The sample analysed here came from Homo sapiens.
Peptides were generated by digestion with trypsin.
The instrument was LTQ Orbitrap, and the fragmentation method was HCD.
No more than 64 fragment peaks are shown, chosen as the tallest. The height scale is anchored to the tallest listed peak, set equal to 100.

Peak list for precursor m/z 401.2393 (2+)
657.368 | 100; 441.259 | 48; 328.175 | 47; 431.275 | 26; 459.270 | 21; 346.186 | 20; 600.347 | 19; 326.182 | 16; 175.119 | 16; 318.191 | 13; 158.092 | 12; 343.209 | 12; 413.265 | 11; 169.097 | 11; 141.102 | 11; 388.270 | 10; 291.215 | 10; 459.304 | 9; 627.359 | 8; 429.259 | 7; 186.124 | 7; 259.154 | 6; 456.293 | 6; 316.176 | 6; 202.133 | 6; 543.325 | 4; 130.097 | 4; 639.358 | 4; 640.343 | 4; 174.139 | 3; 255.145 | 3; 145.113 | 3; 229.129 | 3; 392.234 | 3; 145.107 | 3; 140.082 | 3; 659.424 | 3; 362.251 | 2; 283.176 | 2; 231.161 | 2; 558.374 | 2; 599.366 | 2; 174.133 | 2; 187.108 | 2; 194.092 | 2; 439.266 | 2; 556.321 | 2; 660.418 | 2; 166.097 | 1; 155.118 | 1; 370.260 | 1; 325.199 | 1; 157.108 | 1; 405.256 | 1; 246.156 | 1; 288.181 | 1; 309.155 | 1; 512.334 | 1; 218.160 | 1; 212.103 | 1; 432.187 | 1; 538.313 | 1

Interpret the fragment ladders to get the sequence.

Converting the precursor at m/z 401.2393 (2+) to neutral mass gives 800.464 Da.

From the C-terminus, the y series, with water plus one proton (19.018) as its origin:
y1 175.119: +156.101 = R
y2 246.156: +71.037 = A
y3 343.209: +97.053 = P
y4 456.293: +113.084 = L/I
y5 543.325: +87.032 = S
y6 600.347: +57.022 = G
MH+ - last y ion: 201.12 = G with the terminal +144.10

For the b series, read from the N-terminus and start from a proton (1.007):
b1 202.133: +201.126 = G with the terminal +144.10
b2 259.154: +57.021 = G
b3 346.186: +87.032 = S
b4 459.270: +113.084 = L/I
b5 556.321: +97.051 = P
b6 627.359: +71.038 = A
How far from the last b ion to MH+ minus water? 156.10 = R

The peptide in the match is [iTRAQ4plex]-GGSLPAR, at 800.463 Da by calculation. These steps cannot tell L from I.

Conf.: 99%
Peak annotations: 175.119 (y1); 246.156 (y2); 343.209 (y3); 456.293 (y4); 543.325 (y5); 600.347 (y6); 202.133 (b1); 259.154 (b2); 346.186 (b3); 459.270 (b4); 556.321 (b5); 627.359 (b6); 157.108 (y1-H2O); 158.092 (y1-NH3); 229.129 (y2-NH3); 325.199 (y3-H2O); 326.182 (y3-NH3); 439.266 (y4-NH3); 328.175 (b3-H2O); 441.259 (b4-H2O); 538.313 (b5-H2O); 174.133 (a1); 231.161 (a2); 318.191 (a3); 431.275 (a4); 599.366 (a6); 392.234 (precursor-H2O^2); 141.102 (internal-PA-CO); 169.097 (internal-PA)